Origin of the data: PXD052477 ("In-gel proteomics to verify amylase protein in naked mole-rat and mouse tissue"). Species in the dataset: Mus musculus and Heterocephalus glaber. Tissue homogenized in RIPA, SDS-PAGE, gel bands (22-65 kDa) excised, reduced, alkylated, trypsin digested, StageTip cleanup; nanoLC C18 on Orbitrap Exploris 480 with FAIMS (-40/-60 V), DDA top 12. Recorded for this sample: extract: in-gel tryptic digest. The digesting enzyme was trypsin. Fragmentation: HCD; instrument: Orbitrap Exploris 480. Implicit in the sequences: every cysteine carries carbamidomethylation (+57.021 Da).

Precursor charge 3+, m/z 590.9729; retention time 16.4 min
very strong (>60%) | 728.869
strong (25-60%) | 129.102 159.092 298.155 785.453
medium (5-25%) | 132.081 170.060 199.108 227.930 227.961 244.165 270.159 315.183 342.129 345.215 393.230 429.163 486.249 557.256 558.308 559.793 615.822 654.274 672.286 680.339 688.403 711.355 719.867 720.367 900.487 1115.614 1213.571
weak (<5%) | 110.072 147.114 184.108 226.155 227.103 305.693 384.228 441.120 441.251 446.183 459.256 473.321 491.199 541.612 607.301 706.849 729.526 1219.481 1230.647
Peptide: WKPEDSKDPTKNTPK - very strong
Mods: none; Calculated mass: 1769.8948 Da; Share of listed intensity explained: 78%; Backbone bonds with an ion: 11 of 14; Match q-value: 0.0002; Source protein: Kynurenine/alpha-aminoadipate aminotransferase, mitochondrial (AADAT, G5BC26); Location: 178-192
Identified fragments:
129.102  y1-H2O
147.114  y1
159.092  W immonium
199.108  int. PT
226.155  y2-H2O
227.103  int. PE
244.165  y2
298.155  b2-NH3
315.183  b2
342.129  int. PED
345.215  y3
384.228  y7-H2O++
393.230  y7++
429.163  int. PEDS
441.251  y4-H2O
459.256  y4
486.249  y13+++
557.256  int. PEDSK
558.308  y10++
607.301  y11-NH3++
615.822  y11++
672.286  int. PEDSKD
680.339  y12++
688.403  y6
719.867  y13-H2O++
720.367  y13-NH3++
728.869  y13++
785.453  y7
900.487  y8
1115.614  y10
1230.647  y11